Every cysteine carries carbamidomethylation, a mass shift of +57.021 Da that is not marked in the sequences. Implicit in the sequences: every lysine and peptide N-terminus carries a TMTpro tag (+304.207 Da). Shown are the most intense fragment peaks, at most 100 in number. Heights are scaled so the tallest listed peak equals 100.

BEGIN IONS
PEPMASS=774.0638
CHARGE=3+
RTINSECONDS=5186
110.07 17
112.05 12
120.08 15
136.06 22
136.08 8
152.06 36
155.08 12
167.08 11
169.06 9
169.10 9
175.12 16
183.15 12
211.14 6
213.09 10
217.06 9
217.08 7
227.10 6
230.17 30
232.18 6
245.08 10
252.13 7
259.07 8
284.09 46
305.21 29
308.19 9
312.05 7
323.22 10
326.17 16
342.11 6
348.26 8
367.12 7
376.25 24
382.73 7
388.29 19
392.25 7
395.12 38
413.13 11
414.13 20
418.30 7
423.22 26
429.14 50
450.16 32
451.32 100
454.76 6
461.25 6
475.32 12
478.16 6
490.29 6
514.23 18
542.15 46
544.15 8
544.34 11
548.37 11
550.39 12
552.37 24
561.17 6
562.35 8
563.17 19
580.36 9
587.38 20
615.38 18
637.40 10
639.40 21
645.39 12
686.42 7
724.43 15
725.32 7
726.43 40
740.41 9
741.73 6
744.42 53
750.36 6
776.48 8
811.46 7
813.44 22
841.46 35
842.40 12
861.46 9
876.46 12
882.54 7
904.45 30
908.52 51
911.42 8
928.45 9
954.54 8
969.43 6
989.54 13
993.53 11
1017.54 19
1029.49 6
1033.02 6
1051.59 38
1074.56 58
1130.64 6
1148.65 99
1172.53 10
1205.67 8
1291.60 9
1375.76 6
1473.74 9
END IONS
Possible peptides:
1. AVS[Phospho]AECLGPPLDSSTK 99%
Modifications: phosphorylation on S3
Theoretical neutral mass: 2319.1679 Da
Bonds covered: 12 of 15
Protein match: Kinesin-like protein KIF21B (Kif21b, Q9QXL1)
Residues: 1148-1163
Residues whose order the peaks leave open: S3-E5, C6-L7
Annotated peaks: y1 451.32; y8 1148.65; b8-H3PO4 1074.56; b5-H3PO4 744.42; y4 726.43; y7 1051.59; y5 841.46; b6-H3PO4 904.45; whole tag 305.21; int. PPLD 423.22; b1 376.25; y2 552.37; y3 639.40; b7-H3PO4 1017.54; b4-H3PO4 615.38; int. PLD 326.17; b2 475.32; b5 842.40; b3-H3PO4 544.34; b8 1172.53; y6 954.54; a1 348.26; y9 1205.67; int. GPP 252.13; y8-H2O 1130.64

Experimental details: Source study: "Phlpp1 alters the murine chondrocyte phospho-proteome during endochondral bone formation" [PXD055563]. The sample was obtained from Mus musculus. Recorded for this sample: material: chondrocytes; extract: phosphopeptide enriched (Fe-NTA); fraction: 06. The digestion used trypsin. The spectra were recorded on Orbitrap Fusion Lumos.